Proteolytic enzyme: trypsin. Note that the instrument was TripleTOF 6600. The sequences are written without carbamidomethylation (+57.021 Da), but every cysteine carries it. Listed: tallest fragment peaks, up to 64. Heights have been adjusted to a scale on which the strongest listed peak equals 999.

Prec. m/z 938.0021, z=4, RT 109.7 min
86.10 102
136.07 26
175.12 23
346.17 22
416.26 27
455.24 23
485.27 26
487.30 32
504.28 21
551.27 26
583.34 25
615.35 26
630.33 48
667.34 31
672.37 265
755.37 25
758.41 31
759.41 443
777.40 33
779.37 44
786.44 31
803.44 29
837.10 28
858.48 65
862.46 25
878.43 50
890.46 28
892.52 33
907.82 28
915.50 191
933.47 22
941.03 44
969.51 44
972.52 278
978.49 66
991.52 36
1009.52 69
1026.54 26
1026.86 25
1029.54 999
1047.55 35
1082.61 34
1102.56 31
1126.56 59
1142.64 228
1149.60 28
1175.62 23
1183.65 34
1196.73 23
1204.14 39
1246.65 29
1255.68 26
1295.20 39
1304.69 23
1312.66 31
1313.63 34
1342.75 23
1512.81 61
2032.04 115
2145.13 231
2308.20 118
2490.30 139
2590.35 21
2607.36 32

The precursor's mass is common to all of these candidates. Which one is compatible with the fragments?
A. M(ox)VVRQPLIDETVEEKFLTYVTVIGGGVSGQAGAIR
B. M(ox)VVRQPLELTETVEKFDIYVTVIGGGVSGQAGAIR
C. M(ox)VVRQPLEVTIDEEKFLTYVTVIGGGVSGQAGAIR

B, sequence M(ox)VVRQPLELTETVEKFDIYVTVIGGGVSGQAGAIR. Matched b and y ions per candidate: 17 for A, 23 for B and 19 for C.

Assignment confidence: 0.98
Assignments: y1 (175.12); y4 (416.26); y5 (487.30); y6 (615.35); y7 (672.37); y8 (759.41); y9 (858.48); y10 (915.50); y11 (972.52); y12 (1029.54); y13 (1142.64); y15 (1342.75); b8 (969.51); b8++ (485.27); b9 (1082.61); b10 (1183.65); b13 (1512.81); b17 (2032.04); b18 (2145.13); b19 (2308.20); b20++ (1204.14); b22 (2607.36); b28+++ (1026.54); b21-H2O (2490.30); b22-NH3 (2590.35); b22-H2O++ (1295.20); Imm-L/I (86.10); Imm-Y (136.07)